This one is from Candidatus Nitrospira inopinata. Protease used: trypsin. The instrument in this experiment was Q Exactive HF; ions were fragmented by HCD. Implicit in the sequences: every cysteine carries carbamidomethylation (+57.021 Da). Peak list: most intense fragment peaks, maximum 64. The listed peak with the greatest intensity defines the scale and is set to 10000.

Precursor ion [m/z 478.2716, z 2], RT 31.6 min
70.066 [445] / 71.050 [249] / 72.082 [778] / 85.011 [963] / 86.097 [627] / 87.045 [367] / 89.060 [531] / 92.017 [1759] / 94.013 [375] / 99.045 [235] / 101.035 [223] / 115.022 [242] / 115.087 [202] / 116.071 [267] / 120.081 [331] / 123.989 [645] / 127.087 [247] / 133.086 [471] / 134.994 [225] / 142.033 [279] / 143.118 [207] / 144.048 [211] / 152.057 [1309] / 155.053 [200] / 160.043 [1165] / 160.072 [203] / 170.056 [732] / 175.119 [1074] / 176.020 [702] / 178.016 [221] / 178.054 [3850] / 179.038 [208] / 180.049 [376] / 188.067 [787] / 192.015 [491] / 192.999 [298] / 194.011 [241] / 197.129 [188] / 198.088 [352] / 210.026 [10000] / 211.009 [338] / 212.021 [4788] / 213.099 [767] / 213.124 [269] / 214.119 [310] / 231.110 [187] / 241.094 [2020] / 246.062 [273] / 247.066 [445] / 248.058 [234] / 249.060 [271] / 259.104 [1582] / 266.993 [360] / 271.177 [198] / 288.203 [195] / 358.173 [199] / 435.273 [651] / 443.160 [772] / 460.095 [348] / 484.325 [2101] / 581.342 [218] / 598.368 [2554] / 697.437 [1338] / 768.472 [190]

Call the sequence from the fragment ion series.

The 2+ precursor ion, m/z 478.2716, has neutral mass 954.529 Da.

The y series goes from the C-terminus, and its starting value is water plus a proton (19.018):
y1 175.119: +156.101 = R
y2 288.203: +113.084 = L/I
y4 484.325: +196.122 = a gap, perhaps P + V
y5 598.368: +114.043 = N
y6 697.437: +99.069 = V
y7 768.472: +71.035 = A
Whole peptide (MH+) minus the last y ion: 187.06 = a gap that this step does not resolve

With a proton (1.007) as the starting point, the b ladder from the N-terminus reads:
b1 101.035: +100.028 = G with the terminal +43.01
b2 188.067: +87.032 = S
b3 259.104: +71.037 = A
b4 358.173: +99.069 = V

That gives [Carbamyl]-GSAVN[196.122]LR; these steps do not settle the rest. L is written for L/I.

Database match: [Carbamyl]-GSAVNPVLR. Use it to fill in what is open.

- PV: calculated 196.121, observed 196.122
Total: 954.525 Da calculated, 954.529 Da from the precursor.

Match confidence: probable
Matched peaks: {"P immonium": 70.07, "V immonium": 72.08, "L/I immonium": 86.10, "b1+": 101.04, "a2+": 160.07, "b2-H2O+": 170.06, "y1+": 175.12, "b2+": 188.07, "a3+": 231.11, "b3-H2O+": 241.09, "b3+": 259.10, "y2-NH3+": 271.18, "y2+": 288.20, "b4+": 358.17, "y4+": 484.33, "y5-NH3+": 581.34, "y5+": 598.37, "y6+": 697.44, "y7+": 768.47}